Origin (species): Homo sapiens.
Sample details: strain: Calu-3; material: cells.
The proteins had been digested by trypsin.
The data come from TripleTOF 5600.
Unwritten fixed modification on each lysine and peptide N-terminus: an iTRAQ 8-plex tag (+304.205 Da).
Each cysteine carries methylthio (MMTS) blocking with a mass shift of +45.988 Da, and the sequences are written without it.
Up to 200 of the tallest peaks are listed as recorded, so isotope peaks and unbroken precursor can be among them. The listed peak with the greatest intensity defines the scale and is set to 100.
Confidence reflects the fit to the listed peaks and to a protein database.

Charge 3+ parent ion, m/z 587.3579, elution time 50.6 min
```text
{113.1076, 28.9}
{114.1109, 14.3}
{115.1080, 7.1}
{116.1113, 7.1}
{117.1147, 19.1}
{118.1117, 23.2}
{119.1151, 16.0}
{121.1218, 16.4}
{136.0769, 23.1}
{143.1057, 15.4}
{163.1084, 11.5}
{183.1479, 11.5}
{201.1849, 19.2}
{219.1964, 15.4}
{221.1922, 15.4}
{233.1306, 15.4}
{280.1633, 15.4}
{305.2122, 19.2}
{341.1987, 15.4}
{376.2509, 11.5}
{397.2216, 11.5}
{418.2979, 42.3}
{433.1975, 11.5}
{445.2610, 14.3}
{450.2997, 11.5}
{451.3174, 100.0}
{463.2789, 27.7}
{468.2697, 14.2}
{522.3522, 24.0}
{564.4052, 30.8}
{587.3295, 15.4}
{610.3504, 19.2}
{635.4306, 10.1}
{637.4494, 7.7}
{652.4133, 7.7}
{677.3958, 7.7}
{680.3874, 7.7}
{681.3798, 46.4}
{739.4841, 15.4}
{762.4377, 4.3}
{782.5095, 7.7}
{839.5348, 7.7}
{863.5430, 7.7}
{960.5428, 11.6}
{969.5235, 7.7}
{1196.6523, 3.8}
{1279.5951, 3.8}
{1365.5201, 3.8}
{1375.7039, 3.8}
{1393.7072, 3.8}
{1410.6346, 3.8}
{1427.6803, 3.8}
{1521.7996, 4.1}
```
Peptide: ASFAPISFAIK
Certainty: 0.99
Chemical formula: C70[13C]14H134N18[15N]2O20 | Calculated mass: 1759.0494 Da | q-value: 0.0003 | From protein: Splicing factor, suppressor of white-apricot homolog (SFSWAP, Q12872) | Precursor neutral mass: 1759.052 Da
Assigned peaks: 451.3174 is y1+ | 681.3798 is b4+ | 564.4052 is y2+ | 113.1076 is reporter | 463.2789 is b2+ | 118.1117 is reporter | 305.2122 is cleaved tag | 610.3504 is b3+ | 117.1147 is reporter | 121.1218 is reporter | 119.1151 is reporter | 114.1109 is reporter | 960.5428 is b7-H2O+ | 376.2509 is b1+ | 635.4306 is y3+ | 782.5095 is y4+ | 116.1113 is reporter | 115.1080 is reporter | 1196.6523 is b9+